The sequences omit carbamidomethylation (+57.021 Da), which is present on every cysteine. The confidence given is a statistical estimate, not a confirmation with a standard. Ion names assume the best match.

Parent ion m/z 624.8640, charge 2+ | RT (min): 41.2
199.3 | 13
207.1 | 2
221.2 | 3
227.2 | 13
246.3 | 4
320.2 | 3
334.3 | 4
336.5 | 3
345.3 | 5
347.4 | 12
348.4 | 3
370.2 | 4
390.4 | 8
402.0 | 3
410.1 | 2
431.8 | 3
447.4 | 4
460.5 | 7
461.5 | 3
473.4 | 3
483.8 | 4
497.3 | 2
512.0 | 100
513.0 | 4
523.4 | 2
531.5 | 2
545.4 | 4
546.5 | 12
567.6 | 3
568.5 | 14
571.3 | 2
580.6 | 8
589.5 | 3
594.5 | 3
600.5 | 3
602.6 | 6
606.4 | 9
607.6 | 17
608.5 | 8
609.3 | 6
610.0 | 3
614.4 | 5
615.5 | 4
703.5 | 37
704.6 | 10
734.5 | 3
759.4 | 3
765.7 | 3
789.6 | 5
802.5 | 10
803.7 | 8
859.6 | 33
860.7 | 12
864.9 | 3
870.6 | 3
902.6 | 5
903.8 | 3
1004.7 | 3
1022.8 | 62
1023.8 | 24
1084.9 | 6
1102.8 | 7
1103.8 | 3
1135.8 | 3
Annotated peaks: 246.3 y2, 347.4 y3, 460.5 y4, 589.5 y5, 703.5 y6, 802.5 y7, 859.6 y8, 1022.8 y9, 512.0 y9(2+), 1135.8 y10, 568.5 y10(2+), 227.2 b2, 390.4 b3, 447.4 b4, 546.5 b5, 789.6 b7, 902.6 b8, 1102.8 b10, 1004.7 y9-18, 199.3 a2, 461.5 y4 M+1, 704.6 y6 M+1, 860.7 y8 M+1, 903.8 b8 M+1, 1023.8 y9 M+1, 1103.8 b10 M+1
Peptide call: LLYGVNEITVK, probability 0.99
Chemical formula: C58H97N13O17 | Calculated mass: 1247.7125 Da | Precursor error: +0.7 ppm | Cleavages seen: 10 of 10 | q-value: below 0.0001 | Protein: Polyamine-transporting ATPase 13A3 (ATP13A3, A0A8C0T631) | Organism: Canis lupus | Observed mass: 1247.713 Da

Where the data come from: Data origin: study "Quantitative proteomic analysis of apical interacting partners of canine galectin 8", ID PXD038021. Sample: Canis lupus familiaris. Recorded for this sample: treatment: GST-galectin 8 pull-down; extract: apical biotinylation and two-step affinity purification. Digestion was done with trypsin. Acquired on LTQ Orbitrap Elite with CID. MS2 resolution: low (0.5 m/z tolerance).